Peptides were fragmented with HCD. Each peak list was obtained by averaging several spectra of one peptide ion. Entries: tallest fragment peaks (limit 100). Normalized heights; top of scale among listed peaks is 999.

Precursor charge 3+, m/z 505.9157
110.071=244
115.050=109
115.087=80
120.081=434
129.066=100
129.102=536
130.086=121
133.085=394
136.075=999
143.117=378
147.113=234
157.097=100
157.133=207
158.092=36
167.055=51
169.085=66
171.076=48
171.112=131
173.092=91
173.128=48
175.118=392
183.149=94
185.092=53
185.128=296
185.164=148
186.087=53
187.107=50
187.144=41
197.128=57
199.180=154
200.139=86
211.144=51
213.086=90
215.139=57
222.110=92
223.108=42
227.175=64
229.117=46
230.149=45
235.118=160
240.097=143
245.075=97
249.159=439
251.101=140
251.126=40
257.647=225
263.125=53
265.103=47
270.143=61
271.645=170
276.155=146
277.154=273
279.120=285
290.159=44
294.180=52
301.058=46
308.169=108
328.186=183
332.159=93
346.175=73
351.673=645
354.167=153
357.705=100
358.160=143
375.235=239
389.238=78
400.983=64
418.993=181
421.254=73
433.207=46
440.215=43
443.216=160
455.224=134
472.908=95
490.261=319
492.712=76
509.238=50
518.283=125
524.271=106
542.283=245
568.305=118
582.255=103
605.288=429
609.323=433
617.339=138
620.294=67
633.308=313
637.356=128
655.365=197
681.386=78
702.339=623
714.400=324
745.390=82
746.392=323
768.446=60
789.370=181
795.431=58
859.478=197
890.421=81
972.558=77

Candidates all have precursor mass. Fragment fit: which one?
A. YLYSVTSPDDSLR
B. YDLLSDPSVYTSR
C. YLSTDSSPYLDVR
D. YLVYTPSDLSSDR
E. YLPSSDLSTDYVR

A, that is, YLYSVTSPDDSLR. Ion matches (b and y): 11 for A, 1 for B, 3 for C, 3 for D and 3 for E.

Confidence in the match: secure, 99%
Labelled peaks: immonium Y (136.08) | y1-NH3+ (158.09) | y1+ (175.12) | a2+ (249.16) | b2+ (277.15) | y6++ (351.67) | y3+ (375.24) | b3+ (440.22) | y4+ (490.26) | b4-H2O+ (509.24) | y5+ (605.29) | y11++ (620.29) | y6+ (702.34) | y7+ (789.37) | y8+ (890.42)